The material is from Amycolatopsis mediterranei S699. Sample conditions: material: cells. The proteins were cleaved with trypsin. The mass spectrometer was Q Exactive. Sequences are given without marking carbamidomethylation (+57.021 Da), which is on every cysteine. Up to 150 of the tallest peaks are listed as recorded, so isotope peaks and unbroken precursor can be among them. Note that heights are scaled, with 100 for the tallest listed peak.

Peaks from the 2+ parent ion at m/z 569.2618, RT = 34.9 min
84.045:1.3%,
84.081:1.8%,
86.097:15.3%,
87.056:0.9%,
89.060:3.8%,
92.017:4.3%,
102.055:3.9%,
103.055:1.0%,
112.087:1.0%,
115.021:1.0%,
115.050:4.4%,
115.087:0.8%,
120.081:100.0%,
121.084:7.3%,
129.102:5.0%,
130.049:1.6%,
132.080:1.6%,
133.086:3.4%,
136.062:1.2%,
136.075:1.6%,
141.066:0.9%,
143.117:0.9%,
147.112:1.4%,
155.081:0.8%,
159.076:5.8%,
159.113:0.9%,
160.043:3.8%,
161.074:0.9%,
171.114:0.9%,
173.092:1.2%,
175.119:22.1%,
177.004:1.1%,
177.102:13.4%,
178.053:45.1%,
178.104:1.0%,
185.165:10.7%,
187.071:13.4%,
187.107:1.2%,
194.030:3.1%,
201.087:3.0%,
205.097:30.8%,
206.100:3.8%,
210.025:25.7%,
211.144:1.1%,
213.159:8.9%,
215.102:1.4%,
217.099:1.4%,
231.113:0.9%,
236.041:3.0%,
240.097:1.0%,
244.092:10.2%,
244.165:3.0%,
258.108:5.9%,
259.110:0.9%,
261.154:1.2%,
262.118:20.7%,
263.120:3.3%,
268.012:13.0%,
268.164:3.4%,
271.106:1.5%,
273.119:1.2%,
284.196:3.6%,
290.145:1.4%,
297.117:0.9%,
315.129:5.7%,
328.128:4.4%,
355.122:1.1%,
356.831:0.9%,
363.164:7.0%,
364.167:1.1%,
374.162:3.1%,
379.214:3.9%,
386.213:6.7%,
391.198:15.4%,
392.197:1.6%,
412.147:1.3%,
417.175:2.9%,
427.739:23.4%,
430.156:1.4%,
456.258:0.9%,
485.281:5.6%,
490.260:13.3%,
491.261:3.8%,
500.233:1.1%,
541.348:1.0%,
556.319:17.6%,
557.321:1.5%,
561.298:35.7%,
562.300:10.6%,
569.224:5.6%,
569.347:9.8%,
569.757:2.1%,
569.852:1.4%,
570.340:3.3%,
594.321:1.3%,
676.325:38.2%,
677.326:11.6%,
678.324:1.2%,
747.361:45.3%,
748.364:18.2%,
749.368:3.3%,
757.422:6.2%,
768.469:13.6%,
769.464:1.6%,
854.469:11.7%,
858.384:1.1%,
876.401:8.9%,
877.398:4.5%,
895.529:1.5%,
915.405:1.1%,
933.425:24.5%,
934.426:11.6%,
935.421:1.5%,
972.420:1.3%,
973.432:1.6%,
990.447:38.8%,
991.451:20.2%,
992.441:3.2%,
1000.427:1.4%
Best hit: FGGEADAVTDR, 99%
Elemental formula: C47H72N14O19 | Calculated monoisotopic mass: 1136.5098 Da | Mass error: -0.7 ppm | Bonds covered: 9 of 10 | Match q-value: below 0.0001 | From protein: Homogentisate 1,2-dioxygenase (RAM_00795, A0A9R0U5L6) | Residues: 83-93 | Organism: Amycolatopsis mediterranei | Observed mass: 1136.509 Da
Fragment ions: 175.119: y1, 290.145: y2, 490.260: y4, 561.298: y5, 676.325: y6, 747.361: y7, 876.401: y8, 933.425: y9, 990.447: y10, 205.097: b2, 262.118: b3, 273.119: y2-NH3, 374.162: y3-NH3, 177.102: a2, 87.056: int GG-CO, 115.050: int GG, 143.117: int AV-CO, 159.076: int GE-CO, 171.114: int AV, 173.092: int EA-CO, 187.071: int GE, 201.087: int EA, 240.097: int GEA-H2O, 244.092: int GGE, 258.108: int GEA, 315.129: int GGEA, 84.045: imm(E-H2O), 102.055: imm(E), 112.087: imm(R-NH3), 120.081: imm(F), 121.084: imm(F) isotope, 178.104: a2 isotope, 206.100: b2 isotope, 259.110: int GEA isotope, 263.120: b3 isotope, 491.261: y4 isotope, 562.300: y5 isotope, 677.326: y6 isotope, 678.324: y6 2nd isotope, 748.364: y7 isotope, 749.368: y7 2nd isotope, 877.398: y8 isotope, 934.426: y9 isotope, 991.451: y10 isotope